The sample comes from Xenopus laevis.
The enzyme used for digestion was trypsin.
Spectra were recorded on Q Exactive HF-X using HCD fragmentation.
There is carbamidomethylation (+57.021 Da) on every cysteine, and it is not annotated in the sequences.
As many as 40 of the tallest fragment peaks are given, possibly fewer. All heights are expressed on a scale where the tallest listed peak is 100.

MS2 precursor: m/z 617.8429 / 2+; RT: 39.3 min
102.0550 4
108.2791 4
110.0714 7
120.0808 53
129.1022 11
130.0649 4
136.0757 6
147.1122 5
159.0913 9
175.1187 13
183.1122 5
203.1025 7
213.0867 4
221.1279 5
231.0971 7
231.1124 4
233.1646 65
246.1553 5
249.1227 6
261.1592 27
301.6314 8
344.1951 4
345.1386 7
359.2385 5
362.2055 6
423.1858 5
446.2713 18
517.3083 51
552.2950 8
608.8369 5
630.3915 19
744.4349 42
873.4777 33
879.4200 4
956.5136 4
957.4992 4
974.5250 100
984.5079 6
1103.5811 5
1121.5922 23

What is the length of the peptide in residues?
Residues: 11.

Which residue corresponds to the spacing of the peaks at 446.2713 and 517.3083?
Observed 71.0370, residue mass 71.0371, matched to alanine (A).

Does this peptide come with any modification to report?
No.

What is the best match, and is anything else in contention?
IFTENLASIAR
Match confidence: almost certain, 99%

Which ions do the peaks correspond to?
immonium E = 102.0550, immonium F = 120.0808, y1 = 175.1187, internal TE-CO = 203.1025, internal TE-H2O = 213.0867, internal FT-CO = 221.1279, internal TE = 231.0971, internal FT-H2O = 231.1124, a2 = 233.1646, y2 = 246.1553, internal FT = 249.1227, b2 = 261.1592, b3-H2O = 344.1951, internal TEN = 345.1386, y3 = 359.2385, b3 = 362.2055, y4 = 446.2713, y5 = 517.3083, y10-H2O++ = 552.2950, parent-H2O++ = 608.8369, y6 = 630.3915, y7 = 744.4349, y8 = 873.4777, y9-H2O = 956.5136, y9-NH3 = 957.4992, y9 = 974.5250, y10-H2O = 1103.5811, y10 = 1121.5922

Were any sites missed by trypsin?
No, none.

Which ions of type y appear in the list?
y1, y2, y3, y4, y5, y6, y7, y8, y9 and y10.

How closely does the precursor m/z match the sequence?
The m/z calculates to 617.8431, so the error is -0.4 ppm.

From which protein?
Thrombospondin-1 (XELAEV_18040146mg, A0A974C964), residues 192 to 202 (not unique: other genes encoding it, 1).